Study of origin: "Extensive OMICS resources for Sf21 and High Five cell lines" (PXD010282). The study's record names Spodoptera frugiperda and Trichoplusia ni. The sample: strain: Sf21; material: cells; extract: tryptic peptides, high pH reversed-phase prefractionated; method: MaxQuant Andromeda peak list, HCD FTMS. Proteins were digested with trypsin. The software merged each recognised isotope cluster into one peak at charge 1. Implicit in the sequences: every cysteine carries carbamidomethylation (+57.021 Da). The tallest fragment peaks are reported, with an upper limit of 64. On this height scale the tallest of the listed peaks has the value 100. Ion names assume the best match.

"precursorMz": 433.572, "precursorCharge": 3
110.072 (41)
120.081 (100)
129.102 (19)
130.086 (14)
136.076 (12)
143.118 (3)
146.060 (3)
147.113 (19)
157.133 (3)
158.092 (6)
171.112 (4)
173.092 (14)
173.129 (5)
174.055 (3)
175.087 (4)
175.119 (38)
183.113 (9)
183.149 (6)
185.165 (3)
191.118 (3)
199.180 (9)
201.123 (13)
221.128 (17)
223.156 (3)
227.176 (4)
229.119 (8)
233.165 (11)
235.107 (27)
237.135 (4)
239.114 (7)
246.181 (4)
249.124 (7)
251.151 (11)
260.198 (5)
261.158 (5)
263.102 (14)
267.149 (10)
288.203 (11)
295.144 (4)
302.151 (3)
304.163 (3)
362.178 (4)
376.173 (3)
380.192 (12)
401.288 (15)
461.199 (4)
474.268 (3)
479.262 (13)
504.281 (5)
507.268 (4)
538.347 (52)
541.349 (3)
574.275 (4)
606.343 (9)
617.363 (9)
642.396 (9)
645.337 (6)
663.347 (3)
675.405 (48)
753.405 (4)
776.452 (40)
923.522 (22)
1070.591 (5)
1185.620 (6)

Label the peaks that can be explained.
175.119: y1
288.203: y2
401.288: y3
538.347: y4
675.405: y5
776.452: y6
923.522: y7
1070.591: y8
1185.620: y9
229.119: b2
158.092: y1-NH3
201.123: a2
199.180: internal IL-CO
221.128: internal FT-CO
223.156: internal HI-CO
227.176: internal IL
235.107: internal DF-CO
239.114: internal TH
249.124: internal FT
251.151: internal HI
263.102: internal DF
267.149: internal FF-CO
295.144: internal FF
376.173: internal THH
110.072: imm H
120.081: imm F

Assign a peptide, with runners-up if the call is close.
IDFFTHHILR
Conf.: very high
Could also be: none in contention